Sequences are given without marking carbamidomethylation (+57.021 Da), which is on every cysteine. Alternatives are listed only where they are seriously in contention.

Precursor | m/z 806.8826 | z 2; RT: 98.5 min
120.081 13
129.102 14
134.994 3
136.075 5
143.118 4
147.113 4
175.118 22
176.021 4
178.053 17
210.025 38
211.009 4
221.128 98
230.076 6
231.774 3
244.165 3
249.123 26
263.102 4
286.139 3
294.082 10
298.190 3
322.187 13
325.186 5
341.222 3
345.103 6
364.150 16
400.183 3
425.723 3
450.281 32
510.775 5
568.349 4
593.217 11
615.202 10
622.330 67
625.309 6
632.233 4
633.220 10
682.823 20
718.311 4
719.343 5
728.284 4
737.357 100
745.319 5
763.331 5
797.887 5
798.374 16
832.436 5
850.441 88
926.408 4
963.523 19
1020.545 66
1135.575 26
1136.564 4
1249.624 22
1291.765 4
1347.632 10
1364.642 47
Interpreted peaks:
  175.12 y1
  322.19 y2
  450.28 y3
  622.33 y5
  737.36 y6
  850.44 y7
  425.72 y7²⁺
  963.52 y8
  1020.55 y9
  510.78 y9²⁺
  1135.58 y10
  1249.62 y11
  625.31 y11²⁺
  1364.64 y12
  682.82 y12²⁺
  249.12 b2
  364.15 b3
  593.22 b5
  763.33 b7
  719.34 y6-H2O
  832.44 y7-H2O
  632.23 b6-H2O
  633.22 b6-NH3
  745.32 b7-H2O
  221.13 a2
  798.37 p-NH3²⁺
  230.08 int. DN
  263.10 int. FD
  286.14 int. DGL
  345.10 int. DND
  400.18 int. NDGL
  120.08 imm(F)
Best candidate: TFDNDGLIDGDKFR [firm, 99%]
Theoretical neutral mass: 1611.7529 Da | Matched intensity: 82% | Cleavages seen: 11 of 13

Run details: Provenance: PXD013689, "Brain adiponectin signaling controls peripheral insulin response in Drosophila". Biological source: Drosophila melanogaster. Sample details: material: whole larvae lysate; extract: anti-Myc immunoprecipitation. The protein sample was treated with trypsin for digestion. Instrument used: Q Exactive.